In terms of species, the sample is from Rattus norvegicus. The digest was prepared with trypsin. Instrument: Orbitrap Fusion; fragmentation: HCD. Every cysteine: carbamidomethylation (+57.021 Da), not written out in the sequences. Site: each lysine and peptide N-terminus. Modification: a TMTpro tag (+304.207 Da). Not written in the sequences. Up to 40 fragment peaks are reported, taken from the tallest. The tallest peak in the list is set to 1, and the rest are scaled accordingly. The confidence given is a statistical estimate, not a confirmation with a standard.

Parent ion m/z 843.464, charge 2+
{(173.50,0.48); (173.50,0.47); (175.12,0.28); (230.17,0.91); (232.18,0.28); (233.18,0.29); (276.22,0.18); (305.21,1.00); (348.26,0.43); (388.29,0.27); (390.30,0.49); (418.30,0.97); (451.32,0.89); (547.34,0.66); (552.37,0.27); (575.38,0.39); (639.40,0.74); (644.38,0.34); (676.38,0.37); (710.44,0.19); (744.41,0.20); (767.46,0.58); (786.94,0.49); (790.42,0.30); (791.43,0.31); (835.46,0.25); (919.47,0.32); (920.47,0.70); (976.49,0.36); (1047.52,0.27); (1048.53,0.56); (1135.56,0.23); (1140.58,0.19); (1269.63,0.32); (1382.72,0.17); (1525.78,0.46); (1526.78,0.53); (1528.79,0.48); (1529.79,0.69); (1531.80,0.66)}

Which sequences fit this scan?
LEENEGASTK (confidence 99%)

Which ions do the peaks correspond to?
305.21,whole tag
390.30,a1
418.30,b1
451.32,y1
547.34,b2
552.37,y2
639.40,y3
676.38,b3
710.44,y4
767.46,y5
790.42,b4
791.43,b4 M+1
919.47,b5
976.49,b6
1047.52,b7

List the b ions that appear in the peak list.
b1, b2, b3, b4, b5, b6 and b7.

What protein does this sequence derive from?
SUMO-activating enzyme subunit 2 (Uba2, B1WC32), residues 613 to 622.

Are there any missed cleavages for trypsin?
No missed cleavages.